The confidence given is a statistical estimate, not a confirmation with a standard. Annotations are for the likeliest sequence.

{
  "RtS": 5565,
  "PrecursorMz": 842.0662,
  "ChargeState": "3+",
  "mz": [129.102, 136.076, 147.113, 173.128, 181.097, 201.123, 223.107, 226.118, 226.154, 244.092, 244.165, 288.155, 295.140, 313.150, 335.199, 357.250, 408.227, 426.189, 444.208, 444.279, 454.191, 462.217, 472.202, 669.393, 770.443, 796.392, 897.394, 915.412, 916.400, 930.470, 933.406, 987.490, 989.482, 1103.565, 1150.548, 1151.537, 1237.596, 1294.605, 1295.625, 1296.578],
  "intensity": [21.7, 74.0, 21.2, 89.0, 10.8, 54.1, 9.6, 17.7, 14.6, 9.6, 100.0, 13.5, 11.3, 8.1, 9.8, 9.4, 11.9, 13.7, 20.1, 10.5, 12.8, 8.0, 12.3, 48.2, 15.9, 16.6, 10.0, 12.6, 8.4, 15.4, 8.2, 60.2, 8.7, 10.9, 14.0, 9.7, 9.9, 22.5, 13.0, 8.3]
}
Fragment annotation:
| m/z | ion |
|---|---|
| 129.102 | y1-H2O |
| 136.076 | Y immonium |
| 147.113 | y1 |
| 173.128 | a2 |
| 201.123 | b2 |
| 226.118 | int PQ |
| 226.154 | y2-H2O |
| 244.165 | y2 |
| 288.155 | b3 |
| 295.140 | int PQS-H2O |
| 313.150 | int PQS |
| 335.199 | y6++ |
| 357.250 | y3 |
| 444.208 | b5-H2O |
| 444.279 | y4 |
| 462.217 | b5 |
| 472.202 | int PSEGT |
| 669.393 | y6 |
| 770.443 | y7 |
| 796.392 | y15++ |
| 915.412 | b10-H2O |
| 930.470 | y8 |
| 933.406 | b10 |
| 987.490 | y9 |
| 1150.548 | y10 |
| 1237.596 | y11 |
| 1294.605 | y12 |
Candidate: SISSSPSEGTPTVGSYGC[+57.0215]TPQSLPK
Estimated confidence: 99%
Alternatives: n/a
Mods: carbamidomethylation on C18; Elemental formula: C106H170N28O41S; Calculated mass: 2523.1799 Da; Precursor mass error: -1.2 ppm; Bonds covered: 15 of 24; Source protein: La-related protein 1 (LARP1, Q6PKG0); Organism: Homo sapiens; Precursor neutral mass: 2523.177 Da; Residues whose order the peaks leave open: S1-I2, P6-T10, P11-V13, P20-Q21

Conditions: Source species: Homo sapiens. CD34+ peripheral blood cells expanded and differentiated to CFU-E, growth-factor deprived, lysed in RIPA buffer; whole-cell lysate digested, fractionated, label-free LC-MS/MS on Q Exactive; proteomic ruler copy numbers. Which fragmentation method? HCD.